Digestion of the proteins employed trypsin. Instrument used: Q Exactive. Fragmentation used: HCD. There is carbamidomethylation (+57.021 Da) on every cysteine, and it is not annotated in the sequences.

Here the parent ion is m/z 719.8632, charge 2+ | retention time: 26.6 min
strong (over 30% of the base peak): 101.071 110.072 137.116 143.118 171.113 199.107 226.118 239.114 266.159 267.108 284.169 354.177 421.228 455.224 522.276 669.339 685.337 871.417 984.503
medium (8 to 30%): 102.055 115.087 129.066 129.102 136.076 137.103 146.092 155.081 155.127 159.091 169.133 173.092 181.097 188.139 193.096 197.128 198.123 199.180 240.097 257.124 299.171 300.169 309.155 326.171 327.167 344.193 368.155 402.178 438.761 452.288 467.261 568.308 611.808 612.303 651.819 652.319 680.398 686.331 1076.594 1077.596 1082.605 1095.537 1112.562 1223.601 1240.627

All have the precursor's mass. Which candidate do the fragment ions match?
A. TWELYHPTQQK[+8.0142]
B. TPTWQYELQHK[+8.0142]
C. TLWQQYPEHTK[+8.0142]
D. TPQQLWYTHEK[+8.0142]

Result: D, TPQQLWYTHEK[+8.0142].

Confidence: 99%
Fragment assignments: Imm-Q = 101.071; Imm-E = 102.055; Imm-H = 110.072; Imm-Y = 136.076; y1-18 = 137.116; y1 = 155.127; Imm-W = 159.091; a2 = 171.113; b2-18 = 181.097; PQ-28 internal = 198.123; b2 = 199.107; PQ internal = 226.118; TH internal = 239.114; QQ internal = 257.124; y2-18 = 266.159; HE internal = 267.108; y2 = 284.169; a3 = 299.171; LW internal = 300.169; b3-18 = 309.155; b3 = 327.167; PQQ internal = 354.177; THE internal = 368.155; YTH internal = 402.178; y3 = 421.228; b4 = 455.224; PQQL internal = 467.261; y4 = 522.276; b5 = 568.308; y9-18^2+ = 611.808; y9-17^2+ = 612.303; y10^2+ = 669.339; y5 = 685.337; y6 = 871.417; y7 = 984.503; y8-17 = 1095.537; y8 = 1112.562; y9-17 = 1223.601; y9 = 1240.627